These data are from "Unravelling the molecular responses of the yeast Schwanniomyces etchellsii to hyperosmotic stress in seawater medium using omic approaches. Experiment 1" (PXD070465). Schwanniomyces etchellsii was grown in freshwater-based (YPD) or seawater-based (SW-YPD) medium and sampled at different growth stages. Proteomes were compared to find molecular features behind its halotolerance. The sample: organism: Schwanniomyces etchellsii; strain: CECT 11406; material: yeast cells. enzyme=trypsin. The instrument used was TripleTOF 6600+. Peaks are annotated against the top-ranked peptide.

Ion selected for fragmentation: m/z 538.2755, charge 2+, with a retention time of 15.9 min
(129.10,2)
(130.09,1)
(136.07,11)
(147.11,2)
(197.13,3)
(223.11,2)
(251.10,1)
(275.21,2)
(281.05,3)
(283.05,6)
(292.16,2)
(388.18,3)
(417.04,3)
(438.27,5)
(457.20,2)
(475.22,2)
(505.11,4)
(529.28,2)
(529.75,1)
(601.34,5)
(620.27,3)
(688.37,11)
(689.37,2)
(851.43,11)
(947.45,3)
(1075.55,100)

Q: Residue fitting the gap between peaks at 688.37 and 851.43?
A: The residue matching the gap of 163.06 is tyrosine (Y), residue mass 163.06.

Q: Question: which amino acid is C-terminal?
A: Lysine (K).

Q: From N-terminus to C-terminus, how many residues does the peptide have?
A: Residue count: 8.

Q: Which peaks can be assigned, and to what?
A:
147.11: y1 +K
275.21: y2 +K
438.27: y3 +Y
601.34: y4 +Y
688.37: y5 +S
851.43: y6 +Y
388.18: b3 +(pyro)-QIY
475.22: b4 +S
129.10: y1-H2O
130.09: y1-NH3
457.20: b4-H2O
620.27: b5-H2O
197.13: a2
529.28: parent-H2O(2+)
1075.55: parent
136.07: imm(Y)
689.37: y5 iso1

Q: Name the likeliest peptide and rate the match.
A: (pyro)-QIYSYYKK, 99%